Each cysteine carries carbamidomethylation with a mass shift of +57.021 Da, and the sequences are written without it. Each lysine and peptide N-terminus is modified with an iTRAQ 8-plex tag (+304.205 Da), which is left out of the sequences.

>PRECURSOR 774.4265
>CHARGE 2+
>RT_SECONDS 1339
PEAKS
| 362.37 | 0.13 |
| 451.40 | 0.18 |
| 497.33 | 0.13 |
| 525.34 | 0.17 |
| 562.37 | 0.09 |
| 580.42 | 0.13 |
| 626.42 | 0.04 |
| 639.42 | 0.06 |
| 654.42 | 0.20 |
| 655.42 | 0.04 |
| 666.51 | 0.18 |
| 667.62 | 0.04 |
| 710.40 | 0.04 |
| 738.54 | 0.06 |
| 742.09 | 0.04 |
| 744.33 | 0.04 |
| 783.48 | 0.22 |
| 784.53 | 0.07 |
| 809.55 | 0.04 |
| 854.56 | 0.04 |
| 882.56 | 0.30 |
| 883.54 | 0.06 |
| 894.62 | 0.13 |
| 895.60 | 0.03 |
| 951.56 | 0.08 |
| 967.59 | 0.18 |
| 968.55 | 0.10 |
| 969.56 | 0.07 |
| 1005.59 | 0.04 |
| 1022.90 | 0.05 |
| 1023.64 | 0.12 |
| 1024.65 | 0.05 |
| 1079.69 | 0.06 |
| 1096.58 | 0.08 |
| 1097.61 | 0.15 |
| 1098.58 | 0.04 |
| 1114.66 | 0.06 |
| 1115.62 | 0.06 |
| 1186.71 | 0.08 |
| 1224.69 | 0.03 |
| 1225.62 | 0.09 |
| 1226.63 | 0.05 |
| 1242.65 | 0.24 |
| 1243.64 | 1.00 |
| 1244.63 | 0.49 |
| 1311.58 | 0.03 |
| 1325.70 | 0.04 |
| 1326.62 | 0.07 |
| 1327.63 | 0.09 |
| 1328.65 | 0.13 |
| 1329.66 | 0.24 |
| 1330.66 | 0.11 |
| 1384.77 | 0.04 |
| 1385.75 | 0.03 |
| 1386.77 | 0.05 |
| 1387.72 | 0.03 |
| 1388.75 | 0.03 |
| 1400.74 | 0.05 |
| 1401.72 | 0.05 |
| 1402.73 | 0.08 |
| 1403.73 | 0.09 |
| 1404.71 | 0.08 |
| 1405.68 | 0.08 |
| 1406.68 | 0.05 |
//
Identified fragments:
- 362.37: b1+
- 451.40: y1+
- 497.33: a2+
- 525.34: b2+
- 562.37: y2-NH3+
- 626.42: a3+
- 654.42: b3+
- 655.42: b3+ isotope
- 666.51: y3+
- 667.62: y3+ isotope
- 783.48: b4+
- 784.53: b4+ isotope
- 854.56: a5+
- 882.56: b5+
- 883.54: b5+ isotope
- 894.62: y5+
- 895.60: y5+ isotope
- 951.56: b6-H2O+
- 969.56: b6+
- 1005.59: y6-H2O+
- 1023.64: y6+
- 1024.65: y6+ isotope
- 1079.69: b7-H2O+
- 1097.61: b7+
- 1098.58: b7+ isotope
- 1186.71: y7+
Proposed peptides:
1. GYEEVSQK	near certain, 99%
Modified residues: only the fixed ones
Molecular formula: C54[13C]14H110N16[15N]2O22
Precursor error: -4.4 ppm
Cleavages seen: 7 of 7
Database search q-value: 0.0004
Source protein: ubiquitinyl hydrolase 1 (Otulin, B0BMY6)
Order taken from the database: none

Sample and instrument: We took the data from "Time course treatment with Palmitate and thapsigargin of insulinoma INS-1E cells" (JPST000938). Source organism: Rattus rattus. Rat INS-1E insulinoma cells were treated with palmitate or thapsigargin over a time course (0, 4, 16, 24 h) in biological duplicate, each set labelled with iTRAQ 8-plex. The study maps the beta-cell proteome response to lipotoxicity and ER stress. The sample: material: INS-1E insulinoma cells; strain: INS-1E. The protease here was trypsin. Instrument: LTQ Orbitrap Velos, CID. Low-resolution MS/MS; allow 0.5 m/z on fragment masses.